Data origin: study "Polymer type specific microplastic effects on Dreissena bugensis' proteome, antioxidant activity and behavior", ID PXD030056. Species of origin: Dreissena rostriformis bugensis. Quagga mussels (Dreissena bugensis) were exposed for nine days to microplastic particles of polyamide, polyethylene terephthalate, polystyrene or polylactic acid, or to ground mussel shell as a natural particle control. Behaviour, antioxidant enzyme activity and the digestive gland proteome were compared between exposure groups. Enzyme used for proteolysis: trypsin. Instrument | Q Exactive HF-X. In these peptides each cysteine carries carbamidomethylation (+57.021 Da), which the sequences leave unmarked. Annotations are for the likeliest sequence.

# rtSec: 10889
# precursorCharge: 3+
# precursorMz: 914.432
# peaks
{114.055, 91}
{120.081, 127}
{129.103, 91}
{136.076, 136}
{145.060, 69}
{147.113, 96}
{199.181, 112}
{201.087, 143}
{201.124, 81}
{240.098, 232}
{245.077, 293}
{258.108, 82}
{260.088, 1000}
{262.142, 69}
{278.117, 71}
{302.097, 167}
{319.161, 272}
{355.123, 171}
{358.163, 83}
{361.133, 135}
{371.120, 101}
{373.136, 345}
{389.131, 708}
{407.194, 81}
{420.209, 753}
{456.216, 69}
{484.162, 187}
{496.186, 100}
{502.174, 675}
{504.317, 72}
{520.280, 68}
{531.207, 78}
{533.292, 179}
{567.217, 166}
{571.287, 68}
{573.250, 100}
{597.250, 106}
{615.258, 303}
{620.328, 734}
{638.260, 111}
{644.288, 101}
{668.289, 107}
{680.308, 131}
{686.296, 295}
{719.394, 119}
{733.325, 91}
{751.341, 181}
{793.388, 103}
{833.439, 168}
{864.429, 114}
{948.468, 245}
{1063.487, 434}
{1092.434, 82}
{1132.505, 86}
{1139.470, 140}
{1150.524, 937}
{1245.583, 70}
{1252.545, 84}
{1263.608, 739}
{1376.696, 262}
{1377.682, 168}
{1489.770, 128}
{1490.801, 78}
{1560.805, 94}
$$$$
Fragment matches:
- 147.113: y1+ +K
- 262.142: y2+ +D
- 319.161: y3+ +G
- 420.209: y4+ +T
- 533.292: y5+ +I
- 620.328: y6+ +S
- 719.394: y7+ +V
- 833.439: y8+ +N
- 948.468: y9+ +D
- 1063.487: y10+ +D
- 1150.524: y11+ +S
- 1263.608: y12+ +L
- 1376.696: y13+ +I
- 1489.770: y14+ +L
- 1560.805: y15+ +A
- 114.055: b1+ +(ac)-A
- 201.087: b2+ +S
- 258.108: b3+ +G
- 373.136: b4+ +D
- 502.174: b5+ +E
- 615.258: b6+ +L
- 686.296: b7+ +A
- 129.103: y1-H2O+
- 1132.505: y11-H2O+
- 1245.583: y12-H2O+
- 240.098: b3-H2O+
- 355.123: b4-H2O+
- 484.162: b5-H2O+
- 597.250: b6-H2O+
- 668.289: b7-H2O+
- 1092.434: b10-H2O+
- 145.060: int. SG
- 201.124: int. LS
- 245.077: int. DE
- 260.088: int. SGD
- 302.097: int. GDE
- 358.163: int. DEL
- 389.131: int. SGDE
- 407.194: int. TYAA
- 496.186: int. ACTY
- 136.076: imm(Y)
Proposed sequence: (ac)-ASGDELACTYAALILSDDNVSITGDK (99%)
Calculated monoisotopic mass: 2740.2749 Da
Intensity explained: 82%
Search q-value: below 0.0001
From protein: Large ribosomal subunit protein P1 (DPMN_183119, A0A9D4DGM2)
Location: 2-27
Neutral mass: 2740.274 Da
Stretches of unproven order: C8-A11